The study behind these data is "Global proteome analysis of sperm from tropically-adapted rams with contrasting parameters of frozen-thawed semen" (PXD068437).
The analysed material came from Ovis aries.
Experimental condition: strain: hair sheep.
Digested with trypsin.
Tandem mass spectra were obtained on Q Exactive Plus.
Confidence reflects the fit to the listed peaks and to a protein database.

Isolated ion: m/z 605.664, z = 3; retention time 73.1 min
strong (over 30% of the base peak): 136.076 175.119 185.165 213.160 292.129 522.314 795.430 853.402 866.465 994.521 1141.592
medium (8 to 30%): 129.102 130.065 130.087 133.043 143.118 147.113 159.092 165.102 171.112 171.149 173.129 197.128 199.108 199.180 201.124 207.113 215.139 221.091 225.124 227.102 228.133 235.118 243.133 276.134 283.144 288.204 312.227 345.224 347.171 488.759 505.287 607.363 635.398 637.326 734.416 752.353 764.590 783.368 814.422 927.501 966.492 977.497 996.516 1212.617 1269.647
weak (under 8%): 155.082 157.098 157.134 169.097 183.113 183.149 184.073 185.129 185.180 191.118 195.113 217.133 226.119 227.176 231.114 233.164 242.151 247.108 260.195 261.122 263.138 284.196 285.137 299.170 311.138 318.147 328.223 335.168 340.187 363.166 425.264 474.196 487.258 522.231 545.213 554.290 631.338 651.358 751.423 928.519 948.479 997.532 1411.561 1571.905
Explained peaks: y1 +R 175.119, y2 +L 288.204, y3 +H 425.264, y4 +P 522.314, y5 +L 635.398, y6 +C(cam) 795.430, y7 +A 866.465, y8 +Q 994.521, y9 +F 1141.592, y11 +GA 1269.647, b2 +LV 213.160, b3 +V 312.227, y4-NH3 505.287, y8-NH3 977.497, a2 185.165, internal VA-CO 143.118, internal VA 171.112, internal YG 221.091, internal PH 235.118, internal FQ 276.134, internal AYG 292.129, internal AFQ 347.171, internal AYGA 363.166, imm. C(cam) 133.043, imm. Y 136.076
Putative peptide: LVVAYGAFQAC(cam)LPHLR
Confidence: firm, 99%
Explained intensity: 55%
Backbone bonds with an ion: 12 of 15
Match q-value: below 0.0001
Source protein: Zonadhesin (ZAN, A0AC11E957)
Position in protein: 1453-1468
Taxon: Ovis aries
Order not fixed by the main ion series: L1-V2, A4-Y5, G6-A7